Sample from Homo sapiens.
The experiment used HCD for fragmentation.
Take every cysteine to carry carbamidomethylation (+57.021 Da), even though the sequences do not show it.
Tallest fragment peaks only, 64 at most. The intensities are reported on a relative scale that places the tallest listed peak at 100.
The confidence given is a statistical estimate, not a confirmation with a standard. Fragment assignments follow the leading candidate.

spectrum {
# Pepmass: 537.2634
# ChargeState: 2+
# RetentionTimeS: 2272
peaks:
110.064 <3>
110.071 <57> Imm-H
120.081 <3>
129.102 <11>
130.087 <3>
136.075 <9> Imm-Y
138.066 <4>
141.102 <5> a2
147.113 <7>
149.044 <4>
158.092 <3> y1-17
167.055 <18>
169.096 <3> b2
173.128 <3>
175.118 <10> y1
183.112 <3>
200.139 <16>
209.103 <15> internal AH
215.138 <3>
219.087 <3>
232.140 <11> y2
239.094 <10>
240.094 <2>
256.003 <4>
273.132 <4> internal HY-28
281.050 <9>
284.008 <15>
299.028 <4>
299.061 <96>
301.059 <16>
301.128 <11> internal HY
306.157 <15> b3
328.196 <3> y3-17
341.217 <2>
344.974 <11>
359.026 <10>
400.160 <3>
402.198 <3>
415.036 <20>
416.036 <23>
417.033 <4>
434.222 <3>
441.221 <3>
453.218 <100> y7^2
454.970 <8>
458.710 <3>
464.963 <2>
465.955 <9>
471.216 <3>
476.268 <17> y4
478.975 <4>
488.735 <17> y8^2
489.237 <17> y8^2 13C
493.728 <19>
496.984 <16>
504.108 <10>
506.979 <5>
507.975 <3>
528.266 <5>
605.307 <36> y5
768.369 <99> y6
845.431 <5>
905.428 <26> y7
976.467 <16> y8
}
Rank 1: PAHYEMLGR - 0.99
Modified residues: none
Calculated monoisotopic mass: 1072.5124 Da
Mass error: -0.1 ppm
Explained intensity: 54%
Cleavages seen: 7 of 8
Source protein: Complement C1q-like protein 4 (C1QL4, Q86Z23)
Protein positions: 19-27
Organism: Homo sapiens
Observed mass: 1072.512 Da